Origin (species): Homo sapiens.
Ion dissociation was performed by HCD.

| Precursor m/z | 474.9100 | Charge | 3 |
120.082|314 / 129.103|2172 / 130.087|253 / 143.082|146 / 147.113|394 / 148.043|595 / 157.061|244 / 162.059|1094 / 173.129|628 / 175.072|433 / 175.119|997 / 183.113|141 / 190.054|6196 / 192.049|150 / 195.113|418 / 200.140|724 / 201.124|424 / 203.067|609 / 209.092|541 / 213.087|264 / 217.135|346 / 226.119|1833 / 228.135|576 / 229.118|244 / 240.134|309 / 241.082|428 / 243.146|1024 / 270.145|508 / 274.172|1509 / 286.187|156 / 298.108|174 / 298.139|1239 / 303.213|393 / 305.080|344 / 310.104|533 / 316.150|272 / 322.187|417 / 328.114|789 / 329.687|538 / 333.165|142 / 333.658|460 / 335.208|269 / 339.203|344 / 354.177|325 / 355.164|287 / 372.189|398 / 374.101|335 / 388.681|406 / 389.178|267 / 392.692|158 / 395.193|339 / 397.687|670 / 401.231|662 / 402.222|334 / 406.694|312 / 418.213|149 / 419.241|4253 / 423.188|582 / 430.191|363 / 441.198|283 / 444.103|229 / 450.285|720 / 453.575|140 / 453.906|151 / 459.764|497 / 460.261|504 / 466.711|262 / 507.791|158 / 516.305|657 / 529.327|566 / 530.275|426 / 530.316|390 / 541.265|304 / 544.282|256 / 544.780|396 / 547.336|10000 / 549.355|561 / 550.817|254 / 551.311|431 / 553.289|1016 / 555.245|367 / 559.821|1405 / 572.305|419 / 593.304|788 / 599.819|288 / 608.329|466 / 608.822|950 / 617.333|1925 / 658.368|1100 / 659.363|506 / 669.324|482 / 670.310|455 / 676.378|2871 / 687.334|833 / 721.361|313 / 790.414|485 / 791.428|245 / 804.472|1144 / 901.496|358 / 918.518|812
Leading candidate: (+42.01)-M(+15.99)DSLNKEPFRK
Certainty: high
Other possibilities: n/a
Elemental formula: C61H99N17O20S | Monoisotopic mass: 1421.6973 Da | Cleavages seen: 10 of 10 | Species: Homo sapiens | Neutral mass: 1421.708 Da | Order not shown by the fragments: none
Interpreted peaks:
120.08  immonium F
129.10  y1-H2O
130.09  y1-NH3
147.11  y1
162.06  a1
173.13  internal SL-CO
175.07  internal DS-CO
183.11  internal SL-H2O
190.05  b1
200.14  internal LN-CO
201.12  internal SL
203.07  internal DS
217.14  y3-NH3++
228.14  internal LN
241.08  b2-CH4SO
243.15  internal NK
274.17  y4++
286.19  y2-NH3
298.14  internal DSL-H2O
303.21  y2
305.08  b2
316.15  internal DSL
328.11  b3-CH4SO
329.69  y5-H2O++
354.18  internal NKE-H2O
372.19  internal NKE
374.10  b3-H2O
401.23  internal PFR
430.19  internal DSLN
441.20  b4-CH4SO
450.29  y3
453.58  p-CH4SO+++
453.91  p-CH4SO+++ iso1
459.76  y7++
460.26  y7++ iso1
507.79  y8-NH3++
516.31  y8++
529.33  y4-H2O
530.28  internal EPFR
530.32  y4-NH3
547.34  y4
550.82  y9-H2O++
551.31  y9-NH3++
555.25  b5-CH4SO
559.82  y9++
608.33  y10-H2O++
608.82  y10-NH3++
617.33  y10++
658.37  y5-H2O
676.38  y5
804.47  y6
901.50  y7-NH3
918.52  y7